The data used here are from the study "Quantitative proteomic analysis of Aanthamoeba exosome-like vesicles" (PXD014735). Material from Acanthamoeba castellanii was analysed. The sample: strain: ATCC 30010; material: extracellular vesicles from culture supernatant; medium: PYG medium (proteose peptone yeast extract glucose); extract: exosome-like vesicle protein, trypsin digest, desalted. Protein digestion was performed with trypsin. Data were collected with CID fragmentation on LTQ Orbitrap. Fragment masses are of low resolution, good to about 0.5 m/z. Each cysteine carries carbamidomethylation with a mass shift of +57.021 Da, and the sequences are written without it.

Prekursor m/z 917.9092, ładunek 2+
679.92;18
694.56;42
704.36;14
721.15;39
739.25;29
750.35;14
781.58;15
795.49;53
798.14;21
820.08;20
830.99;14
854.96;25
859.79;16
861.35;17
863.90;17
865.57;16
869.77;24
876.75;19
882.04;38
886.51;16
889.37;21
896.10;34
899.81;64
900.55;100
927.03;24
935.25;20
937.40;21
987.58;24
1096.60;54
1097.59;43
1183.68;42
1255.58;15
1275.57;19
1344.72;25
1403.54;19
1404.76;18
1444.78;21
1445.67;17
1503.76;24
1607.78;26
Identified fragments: y6 (694.56), b6 (739.25), y10 (1096.60), y10 M+1 (1097.59), y11 (1183.68), b12 (1403.54), y13 (1444.78), y13 M+1 (1445.67), y14 (1607.78)
Best candidate: VQYTCSGCGQYVVEGK, probability 90%
Mods: only the fixed ones
Elemental formula: C77H119N21O27S2
Calculated mass: 1833.8026 Da
Share of listed intensity explained: 27%
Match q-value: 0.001
Taxon: Acanthamoeba castellanii
Order not shown by the fragments: V1-Q2, T4-C5, G7-Q10, Y11-V12, V13-K16